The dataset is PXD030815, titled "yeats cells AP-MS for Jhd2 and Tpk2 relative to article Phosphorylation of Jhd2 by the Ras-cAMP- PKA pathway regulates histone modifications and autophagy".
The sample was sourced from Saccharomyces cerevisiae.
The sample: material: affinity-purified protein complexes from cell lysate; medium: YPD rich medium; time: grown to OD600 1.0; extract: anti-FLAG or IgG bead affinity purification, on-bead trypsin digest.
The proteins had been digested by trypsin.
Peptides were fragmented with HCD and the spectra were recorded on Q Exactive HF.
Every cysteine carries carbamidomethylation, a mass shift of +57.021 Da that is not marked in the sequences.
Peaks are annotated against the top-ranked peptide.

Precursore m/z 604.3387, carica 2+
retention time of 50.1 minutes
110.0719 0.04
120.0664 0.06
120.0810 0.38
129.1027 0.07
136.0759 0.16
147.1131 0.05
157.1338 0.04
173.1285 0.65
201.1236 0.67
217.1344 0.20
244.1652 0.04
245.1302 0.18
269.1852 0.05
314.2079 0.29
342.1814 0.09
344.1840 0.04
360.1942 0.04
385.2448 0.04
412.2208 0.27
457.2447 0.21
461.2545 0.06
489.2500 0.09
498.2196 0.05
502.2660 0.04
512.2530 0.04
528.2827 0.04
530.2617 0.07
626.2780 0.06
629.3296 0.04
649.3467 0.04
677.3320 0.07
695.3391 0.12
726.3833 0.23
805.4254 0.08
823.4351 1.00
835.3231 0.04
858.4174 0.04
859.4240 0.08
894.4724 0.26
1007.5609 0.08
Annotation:
| m/z | ion |
|---|---|
| 147.1131 | y1 |
| 528.2827 | y4 |
| 629.3296 | y5 |
| 726.3833 | y6 |
| 823.4351 | y7 |
| 412.2208 | y7^2 |
| 894.4724 | y8 |
| 1007.5609 | y9 |
| 201.1236 | b2 |
| 314.2079 | b3 |
| 385.2448 | b4 |
| 129.1027 | y1-18 |
| 805.4254 | y7-18 |
| 173.1285 | a2 |
| 530.2617 | internal PPTSF |
| 677.3320 | internal PPTSFF |
| 120.0810 | imm. F |
Suggested sequence: SLLAPPTSFFK
Estimated confidence: 99%
Chemical formula: C59H90N12O15
Monoisotopic mass: 1206.6649 Da
Precursor mass error: -1.7 ppm
Cleavages seen: 7 of 10
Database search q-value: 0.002
Organism: Saccharomyces cerevisiae
Precursor neutral mass: 1206.663 Da
Peptide ends: one end was not made by the enzyme